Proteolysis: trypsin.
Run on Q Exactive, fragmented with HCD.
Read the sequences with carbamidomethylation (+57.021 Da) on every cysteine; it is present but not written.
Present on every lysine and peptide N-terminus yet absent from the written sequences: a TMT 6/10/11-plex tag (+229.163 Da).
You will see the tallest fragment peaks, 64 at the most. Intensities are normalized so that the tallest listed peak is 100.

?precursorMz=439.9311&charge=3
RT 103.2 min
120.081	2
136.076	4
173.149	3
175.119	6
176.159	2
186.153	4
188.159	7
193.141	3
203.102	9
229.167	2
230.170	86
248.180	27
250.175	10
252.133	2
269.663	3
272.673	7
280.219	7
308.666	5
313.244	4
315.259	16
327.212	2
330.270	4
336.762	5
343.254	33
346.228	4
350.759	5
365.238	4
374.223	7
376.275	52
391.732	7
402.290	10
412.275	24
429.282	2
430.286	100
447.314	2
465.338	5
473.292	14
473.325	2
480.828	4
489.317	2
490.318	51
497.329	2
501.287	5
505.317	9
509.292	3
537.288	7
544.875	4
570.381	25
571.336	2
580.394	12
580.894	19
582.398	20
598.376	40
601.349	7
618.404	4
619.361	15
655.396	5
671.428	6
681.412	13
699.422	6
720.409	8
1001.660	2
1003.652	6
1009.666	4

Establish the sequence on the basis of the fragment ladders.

The 3+ precursor at m/z 439.9311 corresponds to a neutral mass of 1316.771 Da.

y series | from C-terminus | start H2O + H+ (19.018):
y1 376.275: +357.257 = K(+229.16)
y2 490.318: +114.043 = N
y3 619.361: +129.043 = E
y4 720.409: +101.048 = T
From: last y ion; to: whole peptide (MH+); difference: 597.37 = a gap, not read here

Take a proton (1.007) as the start and read the b series from the N-terminus:
b1 343.254: +342.247 = L/I with the terminal +229.16
b2 430.286: +87.032 = S
b4 598.376: +168.090 = tentatively A + P, order unknown
b5 699.422: +101.046 = T
Taking water and the last b ion from MH+ leaves 600.35 = a gap, not read here

Combined: LS{168.090}TENK. These steps give only the mass of each gap. Mass does not tell L from I, so L stands for either.

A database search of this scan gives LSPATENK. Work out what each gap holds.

PA accounts for the 168.090 gap (calc. 168.090).
The peptide's calculated mass is 1316.771 Da.

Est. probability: 99%
Identified fragments: y1 376.275; y2 490.318; y3 619.361; y4 720.409; b1 343.254; b2 430.286; b4 598.376; b5 699.422; y2-NH3 473.292; y3-H2O 601.349; b2-H2O 412.275; b5-H2O 681.412; a1 315.259; a2 402.290; a4 570.381; a5 671.428; cleaved tag 230.170